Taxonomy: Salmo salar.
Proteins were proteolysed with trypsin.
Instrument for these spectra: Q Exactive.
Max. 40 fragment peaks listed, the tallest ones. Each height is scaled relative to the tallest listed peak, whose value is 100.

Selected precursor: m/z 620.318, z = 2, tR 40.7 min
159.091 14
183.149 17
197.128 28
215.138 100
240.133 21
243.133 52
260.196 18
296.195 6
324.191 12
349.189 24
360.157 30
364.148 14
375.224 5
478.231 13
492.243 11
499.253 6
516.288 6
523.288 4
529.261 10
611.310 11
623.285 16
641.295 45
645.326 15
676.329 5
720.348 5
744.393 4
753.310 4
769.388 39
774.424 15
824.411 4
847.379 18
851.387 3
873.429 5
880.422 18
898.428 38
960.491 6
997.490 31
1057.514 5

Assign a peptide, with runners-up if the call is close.
  ELVEKYEAMK	near certain

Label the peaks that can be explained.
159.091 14 ?
183.149 17 ?
197.128 28 ?
215.138 100 a(2)
240.133 21 ?
243.133 52 b(2)
260.196 18 ?
296.195 6 ?
324.191 12 b(3)-18
349.189 24 y(3)
360.157 30 ?
364.148 14 YEA internal
375.224 5 ?
478.231 13 y(4)
492.243 11 KYEA internal
499.253 6 y(8)(2+)
516.288 6 ?
523.288 4 ?
529.261 10 ?
611.310 11 prec-18(2+)
623.285 16 y(5)-18
641.295 45 y(5)
645.326 15 ?
676.329 5 ?
720.348 5 ?
744.393 4 b(6)-18
753.310 4 ?
769.388 39 y(6)
774.424 15 ?
824.411 4 ?
847.379 18 ?
851.387 3 ?
873.429 5 b(7)-18
880.422 18 y(7)-18
898.428 38 y(7)
960.491 6 ?
997.490 31 y(8)
1057.514 5 ?

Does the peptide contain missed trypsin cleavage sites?
1 missed: after K5.

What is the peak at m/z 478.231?
At m/z 478.231: y(4), corresponding to the last 4 residues (EAMK), charge 1+.